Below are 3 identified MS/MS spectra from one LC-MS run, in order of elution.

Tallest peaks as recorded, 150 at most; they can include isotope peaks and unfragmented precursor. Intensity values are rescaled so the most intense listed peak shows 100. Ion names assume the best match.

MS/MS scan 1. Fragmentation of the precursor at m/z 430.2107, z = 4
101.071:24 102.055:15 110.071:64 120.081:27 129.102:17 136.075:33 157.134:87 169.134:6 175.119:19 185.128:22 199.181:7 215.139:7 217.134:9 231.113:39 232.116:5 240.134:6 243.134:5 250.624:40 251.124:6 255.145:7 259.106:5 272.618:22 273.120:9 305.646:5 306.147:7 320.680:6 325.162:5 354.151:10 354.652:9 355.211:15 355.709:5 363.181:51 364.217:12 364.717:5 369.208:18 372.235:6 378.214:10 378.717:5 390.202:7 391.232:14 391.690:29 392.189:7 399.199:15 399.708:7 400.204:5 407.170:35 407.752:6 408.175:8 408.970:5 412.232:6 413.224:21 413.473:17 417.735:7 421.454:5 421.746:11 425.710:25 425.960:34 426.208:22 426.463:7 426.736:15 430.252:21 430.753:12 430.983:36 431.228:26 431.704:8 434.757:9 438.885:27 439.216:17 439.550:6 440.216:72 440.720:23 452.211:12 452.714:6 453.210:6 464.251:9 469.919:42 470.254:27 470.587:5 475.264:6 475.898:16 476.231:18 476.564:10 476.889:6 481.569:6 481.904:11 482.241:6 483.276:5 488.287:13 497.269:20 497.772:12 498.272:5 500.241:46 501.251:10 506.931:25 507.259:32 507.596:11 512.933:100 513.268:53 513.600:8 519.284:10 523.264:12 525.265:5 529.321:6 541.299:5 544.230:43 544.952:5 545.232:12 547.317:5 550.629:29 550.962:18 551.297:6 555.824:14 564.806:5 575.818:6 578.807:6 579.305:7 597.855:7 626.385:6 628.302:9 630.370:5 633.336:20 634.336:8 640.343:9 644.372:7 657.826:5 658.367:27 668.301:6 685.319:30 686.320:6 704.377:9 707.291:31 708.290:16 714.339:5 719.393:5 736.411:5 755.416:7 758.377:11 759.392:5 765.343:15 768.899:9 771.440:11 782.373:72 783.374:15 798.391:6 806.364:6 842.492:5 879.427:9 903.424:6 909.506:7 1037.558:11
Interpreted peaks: 101.071 -> a1+, 102.055 -> immonium E, 110.071 -> immonium H, 120.081 -> immonium F, 136.075 -> immonium Y, 175.119 -> y1+, 259.106 -> b2-NH3+, 272.618 -> y4++, 273.120 -> y4++ isotope, 354.151 -> y5++, 354.652 -> y5++ isotope, 355.211 -> RPT internal, 407.170 -> y3+, 408.175 -> y3+ isotope, 412.232 -> GRPT internal, 425.710 -> prec-H2O++++, 425.960 -> prec-NH3++++, 426.208 -> prec-NH3++++ isotope, 426.463 -> prec-NH3++++ 2nd isotope, 438.885 -> y11+++, 439.216 -> y11+++ isotope, 439.550 -> y11+++ 2nd isotope, 452.211 -> y7++, 452.714 -> y7++ isotope, 481.569 -> y12+++, 497.269 -> b9-H2O++, 497.772 -> b9-H2O++ isotope, 498.272 -> b9-H2O++ 2nd isotope, 544.230 -> y4+, 545.232 -> y4+ isotope, 578.807 -> b10-H2O++, 579.305 -> b10-H2O++ isotope, 657.826 -> y11++, 707.291 -> y5+, 708.290 -> y5+ isotope, 798.391 -> b7-NH3+, 806.364 -> y6+, 903.424 -> y7+
Best candidate: QFQGRPTPVYHCER, 99%
Another precursor seems to contribute: ALEKRPFPPGQHGMR (4+, m/z 430.98): 185.128 -> b2+, 363.181 -> y3+, 500.241 -> y4+, 628.302 -> y5+, 685.319 -> y6+, 782.373 -> y7+, 842.492 -> b7+, 879.427 -> y8+

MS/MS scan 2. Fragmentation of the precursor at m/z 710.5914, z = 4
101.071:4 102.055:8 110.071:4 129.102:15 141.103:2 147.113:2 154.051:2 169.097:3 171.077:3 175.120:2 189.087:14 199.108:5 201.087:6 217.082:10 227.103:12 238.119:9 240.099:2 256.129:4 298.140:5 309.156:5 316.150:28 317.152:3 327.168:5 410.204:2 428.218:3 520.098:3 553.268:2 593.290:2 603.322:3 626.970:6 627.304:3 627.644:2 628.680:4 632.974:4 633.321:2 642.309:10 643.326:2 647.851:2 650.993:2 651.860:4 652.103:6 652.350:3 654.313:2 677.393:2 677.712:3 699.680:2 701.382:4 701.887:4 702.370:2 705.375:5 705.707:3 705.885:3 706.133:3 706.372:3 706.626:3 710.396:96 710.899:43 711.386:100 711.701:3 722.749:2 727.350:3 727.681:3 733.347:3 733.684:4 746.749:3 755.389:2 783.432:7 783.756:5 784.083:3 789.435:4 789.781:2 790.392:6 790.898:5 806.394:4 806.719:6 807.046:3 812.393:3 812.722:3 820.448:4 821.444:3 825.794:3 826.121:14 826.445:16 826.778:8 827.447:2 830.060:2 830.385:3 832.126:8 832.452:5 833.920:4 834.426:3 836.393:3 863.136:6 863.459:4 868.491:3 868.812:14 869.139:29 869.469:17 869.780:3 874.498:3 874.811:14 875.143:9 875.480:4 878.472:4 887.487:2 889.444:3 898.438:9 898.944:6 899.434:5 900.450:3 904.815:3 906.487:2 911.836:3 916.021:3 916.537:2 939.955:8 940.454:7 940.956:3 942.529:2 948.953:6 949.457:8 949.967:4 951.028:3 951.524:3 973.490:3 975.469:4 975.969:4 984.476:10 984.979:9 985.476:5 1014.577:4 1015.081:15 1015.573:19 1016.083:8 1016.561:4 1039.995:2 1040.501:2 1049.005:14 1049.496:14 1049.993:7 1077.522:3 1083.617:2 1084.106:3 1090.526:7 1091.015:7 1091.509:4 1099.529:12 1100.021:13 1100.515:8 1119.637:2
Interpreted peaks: 102.055 -> immonium E, 201.087 -> y2-H2O+, 238.119 -> PAS-H2O internal, 256.129 -> PAS internal, 298.140 -> y3-H2O+, 316.150 -> y3+, 317.152 -> y3+ isotope, 327.168 -> PASA internal, 632.974 -> b16+++, 642.309 -> y7+, 699.680 -> b18+++, 733.347 -> b19+++, 733.684 -> b19+++ isotope, 790.392 -> b13++, 790.898 -> b13++ isotope, 820.448 -> b6+, 821.444 -> b6+ isotope, 833.920 -> b14++, 834.426 -> b14++ isotope, 889.444 -> b15-H2O++, 898.438 -> b15++, 898.944 -> b15++ isotope, 939.955 -> b16-H2O++, 940.454 -> b16-H2O++ isotope, 940.956 -> b16-H2O++ 2nd isotope, 948.953 -> b16++, 949.457 -> b16++ isotope, 949.967 -> b16++ 2nd isotope, 975.469 -> b17-H2O++, 975.969 -> b17-H2O++ isotope, 984.476 -> b17++, 984.979 -> b17++ isotope, 985.476 -> b17++ 2nd isotope, 1039.995 -> b18-H2O++, 1040.501 -> b18-H2O++ isotope, 1049.005 -> b18++, 1090.526 -> b19-H2O++, 1099.529 -> b19++, 1100.021 -> b19++ isotope, 1100.515 -> b19++ 2nd isotope
Best candidate: VKWRYSNKSEETASETAETPASAPEA, 90%

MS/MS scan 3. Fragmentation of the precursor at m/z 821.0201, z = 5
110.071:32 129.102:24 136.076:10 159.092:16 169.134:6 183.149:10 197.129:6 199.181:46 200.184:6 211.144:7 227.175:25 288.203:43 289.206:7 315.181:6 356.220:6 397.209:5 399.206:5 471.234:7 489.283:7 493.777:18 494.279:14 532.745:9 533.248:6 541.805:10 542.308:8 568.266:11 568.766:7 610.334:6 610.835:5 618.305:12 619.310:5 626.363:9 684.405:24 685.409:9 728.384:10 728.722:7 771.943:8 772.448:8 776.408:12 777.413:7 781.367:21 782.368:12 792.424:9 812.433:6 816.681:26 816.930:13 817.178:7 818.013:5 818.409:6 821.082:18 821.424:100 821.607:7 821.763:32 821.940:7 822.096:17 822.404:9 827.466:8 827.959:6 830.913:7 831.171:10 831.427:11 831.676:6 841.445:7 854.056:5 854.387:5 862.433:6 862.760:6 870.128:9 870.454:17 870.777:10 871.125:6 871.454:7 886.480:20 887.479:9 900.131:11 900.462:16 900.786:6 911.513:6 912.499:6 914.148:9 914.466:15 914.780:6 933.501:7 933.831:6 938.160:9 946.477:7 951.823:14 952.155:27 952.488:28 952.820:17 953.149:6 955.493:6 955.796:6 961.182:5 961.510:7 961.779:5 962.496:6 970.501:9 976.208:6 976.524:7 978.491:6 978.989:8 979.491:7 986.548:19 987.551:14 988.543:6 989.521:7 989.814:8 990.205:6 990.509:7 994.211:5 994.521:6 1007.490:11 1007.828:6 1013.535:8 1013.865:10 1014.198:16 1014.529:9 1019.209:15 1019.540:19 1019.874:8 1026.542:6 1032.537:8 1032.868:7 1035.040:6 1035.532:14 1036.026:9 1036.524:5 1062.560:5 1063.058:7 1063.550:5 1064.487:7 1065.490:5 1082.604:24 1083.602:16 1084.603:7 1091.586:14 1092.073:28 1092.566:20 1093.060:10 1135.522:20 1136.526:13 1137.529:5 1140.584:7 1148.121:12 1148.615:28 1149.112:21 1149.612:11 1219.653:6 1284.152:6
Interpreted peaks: 110.071 -> immonium H, 136.076 -> immonium Y, 288.203 -> y2+, 289.206 -> y2+ isotope, 397.209 -> PLAD internal, 399.206 -> PVCV internal, 471.234 -> b4+, 532.745 -> b9++, 533.248 -> b9++ isotope, 541.805 -> y10++, 542.308 -> y10++ isotope, 568.266 -> b10++, 568.766 -> b10++ isotope, 610.334 -> y11++, 610.835 -> y11++ isotope, 618.305 -> b5+, 619.310 -> b5+ isotope, 684.405 -> y6+, 685.409 -> y6+ isotope, 771.943 -> y14++, 772.448 -> y14++ isotope, 781.367 -> b6+, 782.368 -> b6+ isotope, 827.466 -> y15-NH3++, 870.128 -> y23+++, 870.454 -> y23+++ isotope, 886.480 -> y8+, 887.479 -> y8+ isotope, 951.823 -> y25+++, 952.155 -> y25+++ isotope, 952.488 -> y25+++ 2nd isotope, 952.820 -> y25+++ 3rd isotope, 989.521 -> y26+++, 1062.560 -> y19++, 1063.058 -> y19++ isotope, 1063.550 -> y19++ 2nd isotope, 1064.487 -> b9+, 1065.490 -> b9+ isotope, 1082.604 -> y10+, 1083.602 -> y10+ isotope, 1084.603 -> y10+ 2nd isotope, 1135.522 -> b10+, 1136.526 -> b10+ isotope, 1137.529 -> b10+ 2nd isotope, 1219.653 -> y11+
Best candidate: GIYHFYPEGALNMSFHISNHDQPLIHPVCVPLADLR, 90%
Another precursor seems to contribute: LLEQAALSCPVKHSLHPDIEIPITWKWVG (4+, m/z 820.95): 227.175 -> b2+, 356.220 -> b3+, 489.283 -> y4+, 776.408 -> y6+, 986.548 -> y8+

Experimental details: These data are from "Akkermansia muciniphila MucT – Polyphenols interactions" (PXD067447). Sample from Akkermansia muciniphila ATCC BAA-835. Digestion was done with trypsin. These are HCD spectra acquired on Orbitrap Exploris 480.